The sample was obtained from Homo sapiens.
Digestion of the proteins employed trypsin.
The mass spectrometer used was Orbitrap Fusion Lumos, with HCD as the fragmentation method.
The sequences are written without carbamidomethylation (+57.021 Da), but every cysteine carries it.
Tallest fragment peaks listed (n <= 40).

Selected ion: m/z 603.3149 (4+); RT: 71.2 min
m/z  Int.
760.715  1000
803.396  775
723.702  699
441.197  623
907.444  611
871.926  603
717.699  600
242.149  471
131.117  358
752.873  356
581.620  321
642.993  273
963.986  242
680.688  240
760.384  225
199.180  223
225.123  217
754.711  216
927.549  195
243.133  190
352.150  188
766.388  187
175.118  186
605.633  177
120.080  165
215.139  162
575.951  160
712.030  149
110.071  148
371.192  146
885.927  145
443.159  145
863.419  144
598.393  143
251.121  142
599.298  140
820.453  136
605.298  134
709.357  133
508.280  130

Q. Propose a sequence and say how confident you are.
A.
  LQELLAHTSSWEEELAELRR (prob. 99%)

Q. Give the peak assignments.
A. immonium H at 110.071, y1 at 175.118, internal EL-28 at 215.139, b2-17 at 225.123, b2 at 242.149, internal EL at 243.133, b3 at 371.192, y8(2+) at 508.280, y14(3+) at 581.620, y15(3+) at 605.298, y15(3+)+i at 605.633, y16(3+) at 642.993, y17(3+) at 680.688, y11(2+) at 709.357, y18(3+) at 723.702, y12(2+) at 752.873, y19(3+) at 766.388, y13(2+) at 803.396, y14-17(2+) at 863.419, y14(2+) at 871.926, y15(2+) at 907.444, y16(2+) at 963.986

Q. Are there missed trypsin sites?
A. 1; cleavage was missed after R19.

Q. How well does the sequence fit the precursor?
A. Calculated m/z 603.3145 implies an error of +0.7 ppm.